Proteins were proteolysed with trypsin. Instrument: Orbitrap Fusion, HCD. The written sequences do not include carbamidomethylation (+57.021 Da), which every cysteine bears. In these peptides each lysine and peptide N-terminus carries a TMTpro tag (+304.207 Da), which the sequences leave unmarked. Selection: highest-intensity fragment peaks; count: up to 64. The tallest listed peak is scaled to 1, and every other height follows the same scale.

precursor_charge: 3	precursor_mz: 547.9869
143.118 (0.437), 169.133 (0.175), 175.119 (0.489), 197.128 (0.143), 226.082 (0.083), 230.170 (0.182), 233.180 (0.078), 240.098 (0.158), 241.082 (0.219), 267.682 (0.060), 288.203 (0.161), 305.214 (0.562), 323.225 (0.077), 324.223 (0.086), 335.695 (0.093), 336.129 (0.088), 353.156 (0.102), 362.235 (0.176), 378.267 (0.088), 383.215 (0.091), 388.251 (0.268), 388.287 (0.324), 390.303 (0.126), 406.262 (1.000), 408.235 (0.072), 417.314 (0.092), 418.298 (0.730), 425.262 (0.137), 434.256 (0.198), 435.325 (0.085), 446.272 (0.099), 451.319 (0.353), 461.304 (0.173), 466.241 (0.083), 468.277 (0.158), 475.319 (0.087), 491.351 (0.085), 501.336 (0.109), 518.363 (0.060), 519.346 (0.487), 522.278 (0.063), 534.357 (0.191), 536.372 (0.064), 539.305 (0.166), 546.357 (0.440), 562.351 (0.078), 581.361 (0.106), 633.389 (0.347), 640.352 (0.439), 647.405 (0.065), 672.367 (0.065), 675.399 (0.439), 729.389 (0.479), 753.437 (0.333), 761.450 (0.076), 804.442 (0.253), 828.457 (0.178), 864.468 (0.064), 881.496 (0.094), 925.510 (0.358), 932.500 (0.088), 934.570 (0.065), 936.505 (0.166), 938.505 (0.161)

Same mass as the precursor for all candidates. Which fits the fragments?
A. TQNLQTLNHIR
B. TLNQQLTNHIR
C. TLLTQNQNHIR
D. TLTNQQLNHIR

It is B, TLNQQLTNHIR.

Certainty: highly likely, 90%
Annotated peaks:
y1	175.119
y2	288.203
intact tag	305.214
internal-TNH	353.156
a1	378.267
b1	406.262
y3-NH3	408.235
y3	425.262
internal-LTNH	466.241
a2	491.351
b2-H2O	501.336
b2	519.346
y4-NH3	522.278
y4	539.305
b3	633.389
y5	640.352
y6	753.437
b4	761.450
y7-NH3	864.468
y7	881.496